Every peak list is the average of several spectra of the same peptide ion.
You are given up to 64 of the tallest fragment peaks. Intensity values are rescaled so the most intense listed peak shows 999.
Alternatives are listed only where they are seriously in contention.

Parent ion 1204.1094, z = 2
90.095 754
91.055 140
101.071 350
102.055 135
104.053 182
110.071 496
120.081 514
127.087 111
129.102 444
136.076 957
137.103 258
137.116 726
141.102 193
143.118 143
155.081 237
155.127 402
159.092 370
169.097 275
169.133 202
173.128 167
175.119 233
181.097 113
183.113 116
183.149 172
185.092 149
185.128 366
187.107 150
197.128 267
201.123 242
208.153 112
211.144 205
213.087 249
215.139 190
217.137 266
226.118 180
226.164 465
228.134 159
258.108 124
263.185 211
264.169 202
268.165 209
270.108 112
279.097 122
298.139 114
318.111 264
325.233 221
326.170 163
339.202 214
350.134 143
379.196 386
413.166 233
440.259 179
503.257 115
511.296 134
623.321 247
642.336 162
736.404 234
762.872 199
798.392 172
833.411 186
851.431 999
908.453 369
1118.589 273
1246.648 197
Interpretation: R(+10)PDLMIDGPLQYDAAVMADVAK(+8) - secure, 99%
Mods: a heavy SILAC label on R1 and a heavy SILAC label on K22; Molecular formula: C92[13C]12H169N21[15N]6O33S2; Calculated monoisotopic mass: 2406.2042 Da; Matched intensity: 50%; Cleavages seen: 16 of 21; From protein: Phosphate acetyltransferase (pta, P0A9M8); Position in protein: 616-637
Assigned peaks: 155.13 -> y1; 226.16 -> y2; 325.23 -> y3; 440.26 -> y4; 511.30 -> y5; 642.34 -> y6; 264.17 -> b2; 379.20 -> b3; 623.32 -> b5; 736.40 -> b6; 851.43 -> b7; 908.45 -> b8; 1118.59 -> b10; 1246.65 -> b11; 762.87 -> b13^2; 798.39 -> b14^2; 137.12 -> y1-18; 208.15 -> y2-18; 258.11 -> internal-DAA; 268.17 -> internal-GPL; 270.11 -> internal-DGP; 318.11 -> internal-MAD; 326.17 -> internal-PDL; 339.20 -> internal-PLQ; 350.13 -> internal-YDA; 101.07 -> immonium Q; 104.05 -> immonium M; 136.08 -> immonium Y

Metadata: Sample origin: Escherichia coli. Fragmentation method: HCD.